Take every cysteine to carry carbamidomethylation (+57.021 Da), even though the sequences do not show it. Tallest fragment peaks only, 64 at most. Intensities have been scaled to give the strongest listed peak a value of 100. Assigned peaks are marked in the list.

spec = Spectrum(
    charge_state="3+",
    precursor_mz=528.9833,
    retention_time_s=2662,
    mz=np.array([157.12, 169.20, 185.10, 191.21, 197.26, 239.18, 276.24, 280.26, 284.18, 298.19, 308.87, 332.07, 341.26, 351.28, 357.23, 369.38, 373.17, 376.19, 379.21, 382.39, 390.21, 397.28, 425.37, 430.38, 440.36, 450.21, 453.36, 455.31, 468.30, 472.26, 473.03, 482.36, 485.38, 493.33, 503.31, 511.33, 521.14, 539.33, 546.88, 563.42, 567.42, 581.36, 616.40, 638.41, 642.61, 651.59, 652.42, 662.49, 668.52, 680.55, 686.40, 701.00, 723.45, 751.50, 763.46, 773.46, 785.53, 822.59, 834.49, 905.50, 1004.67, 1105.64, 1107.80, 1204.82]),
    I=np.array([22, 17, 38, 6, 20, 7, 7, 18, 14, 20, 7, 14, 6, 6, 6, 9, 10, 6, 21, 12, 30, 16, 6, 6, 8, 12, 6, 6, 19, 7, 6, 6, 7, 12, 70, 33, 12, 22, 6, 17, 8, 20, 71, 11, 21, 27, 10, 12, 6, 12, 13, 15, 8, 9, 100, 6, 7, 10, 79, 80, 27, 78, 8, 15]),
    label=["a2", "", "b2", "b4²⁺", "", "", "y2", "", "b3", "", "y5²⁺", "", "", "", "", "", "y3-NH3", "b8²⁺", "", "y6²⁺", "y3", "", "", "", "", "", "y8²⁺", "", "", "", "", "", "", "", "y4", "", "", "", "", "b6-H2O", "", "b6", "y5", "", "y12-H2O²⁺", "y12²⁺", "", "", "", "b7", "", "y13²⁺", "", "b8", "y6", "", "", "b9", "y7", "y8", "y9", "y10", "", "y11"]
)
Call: ALVPVTVAAFLLNEK - 99%
PTMs: none; Chemical formula: C75H125N17O20; Monoisotopic mass: 1583.9287 Da; Error: -0.4 ppm; Backbone bonds with an ion: 12 of 14; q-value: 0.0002; Precursor neutral mass: 1583.928 Da; Residues whose order the peaks leave open: A1-L2, E14-K15

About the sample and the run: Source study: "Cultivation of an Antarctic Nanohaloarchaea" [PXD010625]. Experimental condition: run type: fraction series; organism: Candidatus Nanohaloarchaeum antarcticus with Halorubrum lacusprofundi (enrichment co-culture); material: cells (whole cell protein extract); extract: SDS-PAGE gel slice, in-gel trypsin digest; fraction: gel slice 95-175 kDa. Cleaved with trypsin. The mass spectrometer used for acquisition was Orbitrap Fusion Lumos. Expect fragment mass errors of up to 0.5 m/z.